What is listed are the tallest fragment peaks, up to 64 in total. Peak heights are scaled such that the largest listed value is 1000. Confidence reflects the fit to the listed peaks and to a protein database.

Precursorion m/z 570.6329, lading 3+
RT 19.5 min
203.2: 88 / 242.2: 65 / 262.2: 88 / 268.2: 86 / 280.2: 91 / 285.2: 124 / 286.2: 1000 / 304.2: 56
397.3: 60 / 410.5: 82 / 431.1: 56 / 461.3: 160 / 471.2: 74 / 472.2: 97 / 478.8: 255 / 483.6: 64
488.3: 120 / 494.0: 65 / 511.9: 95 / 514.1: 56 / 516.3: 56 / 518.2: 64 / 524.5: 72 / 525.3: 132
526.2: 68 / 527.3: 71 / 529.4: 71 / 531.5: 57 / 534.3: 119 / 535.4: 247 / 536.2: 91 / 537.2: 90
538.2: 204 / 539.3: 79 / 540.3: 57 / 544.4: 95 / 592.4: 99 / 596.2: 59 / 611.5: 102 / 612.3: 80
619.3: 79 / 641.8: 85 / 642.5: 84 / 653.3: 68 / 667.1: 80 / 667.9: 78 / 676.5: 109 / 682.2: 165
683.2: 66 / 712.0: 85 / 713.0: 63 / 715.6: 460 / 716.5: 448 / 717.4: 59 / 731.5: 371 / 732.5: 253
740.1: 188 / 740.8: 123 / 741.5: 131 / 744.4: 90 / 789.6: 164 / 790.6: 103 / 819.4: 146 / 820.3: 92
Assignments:
280.2  y(2) +EK(+4)
511.9  y(8)(2+)
676.5  y(11)(2+) +EAE
740.8  y(12)(2+) +Q
488.3  b(4)
715.6  b(12)(2+)
262.2  y(2)-H2O
731.5  y(12)-H2O(2+)
471.2  b(4)-NH3
203.2  a(2)
Peptide matches:
- MVQEAEK(+4)YK(+4)AEDEK(+4)	almost certain, 98%
Modifications: a SILAC label on K7, a SILAC label on K9 and a SILAC label on K14; Elemental formula: C72H104[2H]12N18O27S; Monoisotopic mass: 1708.8731 Da; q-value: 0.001; Species: Homo sapiens

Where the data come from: The sample material stems from Homo sapiens. Sample conditions: strain: RPE-1; material: cell lysate; extract: GFP nanotrap immunoprecipitation; silac channels: GFP (light), GFP-SNX3 (medium), GFP-SNX12 (heavy). Digestion: trypsin. Peptides were fragmented with CID and the spectra were recorded on LTQ Orbitrap Velos. Fragment masses are of low resolution, good to about 0.5 m/z.